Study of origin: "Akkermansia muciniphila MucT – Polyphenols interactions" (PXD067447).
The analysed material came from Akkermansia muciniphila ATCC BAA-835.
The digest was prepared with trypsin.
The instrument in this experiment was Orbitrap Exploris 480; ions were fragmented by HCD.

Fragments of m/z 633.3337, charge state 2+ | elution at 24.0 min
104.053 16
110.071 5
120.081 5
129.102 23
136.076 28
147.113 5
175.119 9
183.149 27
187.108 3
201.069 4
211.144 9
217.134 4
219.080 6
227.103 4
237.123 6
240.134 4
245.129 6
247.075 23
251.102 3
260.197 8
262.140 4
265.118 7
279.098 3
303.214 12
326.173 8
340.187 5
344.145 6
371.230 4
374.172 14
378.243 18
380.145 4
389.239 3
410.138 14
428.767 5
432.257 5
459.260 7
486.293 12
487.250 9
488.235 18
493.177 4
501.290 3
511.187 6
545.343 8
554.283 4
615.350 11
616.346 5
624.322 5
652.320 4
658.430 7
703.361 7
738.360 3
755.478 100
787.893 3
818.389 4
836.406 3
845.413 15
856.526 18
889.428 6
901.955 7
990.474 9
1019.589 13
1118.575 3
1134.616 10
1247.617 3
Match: MDYTPLIEKR
Reliability: secure, 99%
Chemical formula: C56H92N14O17S
Calculated monoisotopic mass: 1264.6486 Da
Mass error: +3.4 ppm
Share of listed intensity explained: 61%
Bonds covered: 9 of 9
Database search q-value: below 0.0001
Organism: Akkermansia muciniphila
Precursor neutral mass: 1264.653 Da
Order not shown by the fragments: none
Assigned peaks: 104.053 [imm. M], 136.076 [imm. Y], 175.119 [y1], 183.149 [int(PL-28)], 211.144 [int(PL)], 219.080 [a2], 237.123 [int(YT-28)], 247.075 [b2], 251.102 [int(DY-28)], 265.118 [int(YT)], 279.098 [int(DY)], 303.214 [y2], 371.230 [int(IEK)], 378.243 [y6^2+], 380.145 [int(DYT)], 410.138 [b3], 428.767 [y7^2+], 432.257 [y3], 493.177 [b4-18], 501.290 [y8-18^2+], 511.187 [b4], 545.343 [y4], 624.322 [precursor-18^2+], 658.430 [y5], 755.478 [y6], 856.526 [y7], 1019.589 [y8], 1134.616 [y9]